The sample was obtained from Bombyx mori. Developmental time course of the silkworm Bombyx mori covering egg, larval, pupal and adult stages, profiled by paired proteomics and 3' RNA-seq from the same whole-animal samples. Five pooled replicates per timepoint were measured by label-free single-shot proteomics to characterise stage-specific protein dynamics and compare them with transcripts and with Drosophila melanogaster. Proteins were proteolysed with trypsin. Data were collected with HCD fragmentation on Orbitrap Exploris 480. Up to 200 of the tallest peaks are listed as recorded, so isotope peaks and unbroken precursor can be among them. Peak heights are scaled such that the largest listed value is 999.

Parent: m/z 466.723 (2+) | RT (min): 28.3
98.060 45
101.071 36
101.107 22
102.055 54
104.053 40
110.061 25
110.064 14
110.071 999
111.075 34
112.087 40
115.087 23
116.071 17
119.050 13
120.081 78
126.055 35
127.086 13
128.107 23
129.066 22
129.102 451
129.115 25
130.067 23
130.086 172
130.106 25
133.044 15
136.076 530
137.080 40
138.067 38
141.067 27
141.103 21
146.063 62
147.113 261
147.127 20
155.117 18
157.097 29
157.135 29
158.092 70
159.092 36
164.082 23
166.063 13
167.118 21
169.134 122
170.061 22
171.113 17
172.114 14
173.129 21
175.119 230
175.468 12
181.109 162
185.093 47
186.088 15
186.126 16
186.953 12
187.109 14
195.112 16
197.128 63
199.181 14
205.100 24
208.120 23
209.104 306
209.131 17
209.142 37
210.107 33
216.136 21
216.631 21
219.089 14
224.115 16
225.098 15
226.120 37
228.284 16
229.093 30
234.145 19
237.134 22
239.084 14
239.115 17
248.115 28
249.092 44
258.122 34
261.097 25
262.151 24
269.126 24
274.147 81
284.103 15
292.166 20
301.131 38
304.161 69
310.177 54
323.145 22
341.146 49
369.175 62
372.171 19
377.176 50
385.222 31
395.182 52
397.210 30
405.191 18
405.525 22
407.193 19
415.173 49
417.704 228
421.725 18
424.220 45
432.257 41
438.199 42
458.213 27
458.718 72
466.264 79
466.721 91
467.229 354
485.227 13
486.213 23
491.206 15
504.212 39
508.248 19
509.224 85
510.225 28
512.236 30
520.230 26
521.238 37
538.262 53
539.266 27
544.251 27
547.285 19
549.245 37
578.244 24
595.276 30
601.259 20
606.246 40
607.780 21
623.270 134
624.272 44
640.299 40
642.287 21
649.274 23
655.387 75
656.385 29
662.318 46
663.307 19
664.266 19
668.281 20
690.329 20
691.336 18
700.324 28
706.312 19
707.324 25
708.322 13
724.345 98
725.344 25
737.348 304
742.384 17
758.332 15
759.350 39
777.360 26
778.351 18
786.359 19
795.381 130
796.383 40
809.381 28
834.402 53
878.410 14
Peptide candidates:
1. HAWNNYK - 99%
Share of listed intensity explained: 49%
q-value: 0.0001
Measured neutral mass: 931.431 Da
Order not shown by the fragments: none
Peak identities:
y1 147.11
y2 310.18
y3 424.22
y4 538.26
y5 724.35
y6 795.38
b2 209.10
b3 395.18
b4 509.22
b5 623.27
y1-H2O 129.10
y1-NH3 130.09
y2-H2O 292.17
y3-NH3 407.19
y4-NH3 521.24
y6-NH3 778.35
b3-H2O 377.18
b5-NH3 606.25
a2 181.11
a5 595.28
prec-NH3++ 458.21
prec++ 466.72
internal-NN 229.09
internal-AW 258.12
internal-WN 301.13
internal-WNN 415.17
internal-AWNN 486.21
immonium K 101.11
immonium H 110.07
immonium Y 136.08
immonium W 159.09
immonium H M+1 111.08
immonium Y M+1 137.08
b2 M+1 210.11
b4 M+1 510.23
y4 M+1 539.27
b5 M+1 624.27
y5 M+1 725.34
y6 M+1 796.38